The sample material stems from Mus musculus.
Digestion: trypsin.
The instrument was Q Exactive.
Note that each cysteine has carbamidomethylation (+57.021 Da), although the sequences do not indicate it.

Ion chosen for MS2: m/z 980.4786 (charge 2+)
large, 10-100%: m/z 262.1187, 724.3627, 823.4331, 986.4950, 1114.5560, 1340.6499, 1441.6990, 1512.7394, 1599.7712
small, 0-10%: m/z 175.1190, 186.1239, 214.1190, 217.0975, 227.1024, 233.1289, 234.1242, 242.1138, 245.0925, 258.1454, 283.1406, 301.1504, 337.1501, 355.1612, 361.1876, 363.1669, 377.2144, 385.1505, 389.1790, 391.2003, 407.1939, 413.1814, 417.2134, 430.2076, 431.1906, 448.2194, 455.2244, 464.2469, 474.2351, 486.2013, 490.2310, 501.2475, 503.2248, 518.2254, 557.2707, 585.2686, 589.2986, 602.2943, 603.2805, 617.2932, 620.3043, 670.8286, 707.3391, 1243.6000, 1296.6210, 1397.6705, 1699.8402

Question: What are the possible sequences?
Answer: FNVSATPEQYVPYSTTR
ID confidence: high, 99%
Other possibilities: none

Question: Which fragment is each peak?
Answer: y1+ +R = 175.1190, y3+ +TT = 377.2144, y4+ +S = 464.2469, y6+ +PY = 724.3627, y7+ +V = 823.4331, y8+ +Y = 986.4950, y9+ +Q = 1114.5560, y10+ +E = 1243.6000, y11+ +P = 1340.6499, y11++ = 670.8286, y12+ +T = 1441.6990, y13+ +A = 1512.7394, y14+ +S = 1599.7712, b2+ +FN = 262.1187, b3+ +V = 361.1876, b4+ +S = 448.2194, b6+ +AT = 620.3043, y6-NH3+ = 707.3391, b2-NH3+ = 245.0925, b4-H2O+ = 430.2076, b4-NH3+ = 431.1906, b5-H2O+ = 501.2475, b6-H2O+ = 602.2943, b6-NH3+ = 603.2805, a2+ = 234.1242, int NV-CO = 186.1239, int NV = 214.1190, int PE = 227.1024, int VSA = 258.1454, int NVS-H2O = 283.1406, int NVS = 301.1504, int PEQ-H2O = 337.1501, int PEQ = 355.1612, int QYV = 391.2003, int PEQY = 518.2254, int PEQYV = 617.2932

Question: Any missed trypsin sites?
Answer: No missed cleavages.

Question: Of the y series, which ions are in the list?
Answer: y1, y3, y4, y6, y7, y8, y9, y10, y11, y12, y13 and y14.

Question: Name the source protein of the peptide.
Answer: NADH dehydrogenase [ubiquinone] 1 alpha subcomplex subunit 12 (Ndufa12, Q7TMF3), residues 115 to 131.